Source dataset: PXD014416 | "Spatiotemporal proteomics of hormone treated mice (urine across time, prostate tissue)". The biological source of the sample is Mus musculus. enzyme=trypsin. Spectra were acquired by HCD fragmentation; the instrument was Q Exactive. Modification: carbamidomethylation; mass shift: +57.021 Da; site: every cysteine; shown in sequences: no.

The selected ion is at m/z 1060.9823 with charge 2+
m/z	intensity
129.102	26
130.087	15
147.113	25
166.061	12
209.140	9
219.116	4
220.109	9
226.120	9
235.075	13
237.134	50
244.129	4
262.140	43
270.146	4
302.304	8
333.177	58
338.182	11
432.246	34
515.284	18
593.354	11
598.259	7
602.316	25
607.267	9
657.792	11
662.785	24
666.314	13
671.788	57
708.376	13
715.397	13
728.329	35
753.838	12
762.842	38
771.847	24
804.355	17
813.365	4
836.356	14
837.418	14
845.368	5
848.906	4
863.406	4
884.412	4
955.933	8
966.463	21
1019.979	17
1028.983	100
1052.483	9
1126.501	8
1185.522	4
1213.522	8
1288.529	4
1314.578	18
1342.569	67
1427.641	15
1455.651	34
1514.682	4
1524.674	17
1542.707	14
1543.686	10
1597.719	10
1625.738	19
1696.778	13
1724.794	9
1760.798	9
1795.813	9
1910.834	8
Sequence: VHTVRDEECSELSM[+15.9949]VADK, probability 99%
Formula: C85H141N25O34S2 | Monoisotopic mass: 2119.9514 Da | Precursor error: -0.6 ppm | Backbone bonds with an ion: 15 of 17 | Precursor neutral mass: 2119.950 Da
Explained peaks:
129.102	26	y1-H2O
130.087	15	y1-NH3
147.113	25	y1
166.061	12	unknown
209.140	9	a2
219.116	4	unknown
220.109	9	unknown
226.120	9	unknown
235.075	13	int(SM[+15.9949])
237.134	50	b2
244.129	4	y2-H2O
262.140	43	y2
270.146	4	unknown
302.304	8	unknown
333.177	58	y3
338.182	11	b3
432.246	34	y4
515.284	18	y5-CH4SO
593.354	11	b5
598.259	7	b10-H2O^2+
602.316	25	y6-CH4SO
607.267	9	b10^2+
657.792	11	unknown
662.785	24	b11-H2O^2+
666.314	13	y6
671.788	57	b11^2+
708.376	13	b6
715.397	13	y7-CH4SO
728.329	35	b12^2+
753.838	12	unknown
762.842	38	b13-H2O^2+
771.847	24	b13^2+
804.355	17	unknown
813.365	4	unknown
836.356	14	b14-H2O^2+
837.418	14	b7
845.368	5	b14^2+
848.906	4	unknown
863.406	4	unknown
884.412	4	unknown
955.933	8	unknown
966.463	21	b8
1019.979	17	unknown
1028.983	100	precursor-CH4SO^2+
1052.483	9	unknown
1126.501	8	b9
1185.522	4	unknown
1213.522	8	b10
1288.529	4	unknown
1314.578	18	a11
1342.569	67	b11
1427.641	15	unknown
1455.651	34	b12
1514.682	4	unknown
1524.674	17	b13-H2O
1542.707	14	unknown
1543.686	10	unknown
1597.719	10	unknown
1625.738	19	unknown
1696.778	13	unknown
1724.794	9	b15-CH4SO
1760.798	9	unknown
1795.813	9	unknown
1910.834	8	unknown